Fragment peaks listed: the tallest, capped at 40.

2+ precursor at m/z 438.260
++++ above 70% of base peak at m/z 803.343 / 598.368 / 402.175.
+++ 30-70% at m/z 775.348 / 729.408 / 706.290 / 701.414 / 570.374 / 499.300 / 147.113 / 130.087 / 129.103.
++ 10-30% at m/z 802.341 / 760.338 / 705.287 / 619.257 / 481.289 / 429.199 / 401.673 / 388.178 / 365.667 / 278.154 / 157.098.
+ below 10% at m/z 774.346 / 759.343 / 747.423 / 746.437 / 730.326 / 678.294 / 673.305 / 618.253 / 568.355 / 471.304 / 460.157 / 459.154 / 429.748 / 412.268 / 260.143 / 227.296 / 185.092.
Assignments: y1 +K (147.113), y2 +M (278.154), b4 (412.268), b5 +S (499.300), b6 +V (598.368), b7 +M (729.408), y1-H2O (129.103), y1-NH3 (130.087), y2-H2O (260.143), b5-H2O (481.289), a5 (471.304), a6 (570.374), a7 (701.414), precursor-NH3++ (429.748)
First choice: RLAASVMK [99%]
Modifications: none
Formula: C37H70N12O10S
Matched intensity: 49%
Backbone bonds with an ion: 4 of 7
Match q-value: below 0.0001
Observed mass: 874.505 Da

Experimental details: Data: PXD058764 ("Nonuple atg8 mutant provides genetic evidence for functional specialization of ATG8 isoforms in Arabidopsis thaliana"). The sample derives from Arabidopsis thaliana. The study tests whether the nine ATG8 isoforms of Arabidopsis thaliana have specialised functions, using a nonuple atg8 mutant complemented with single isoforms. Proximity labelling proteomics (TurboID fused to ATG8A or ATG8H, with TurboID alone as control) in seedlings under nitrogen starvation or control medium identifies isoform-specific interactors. The enzyme used for digestion was trypsin. Instrument = Orbitrap Exploris 480; fragmentation = HCD.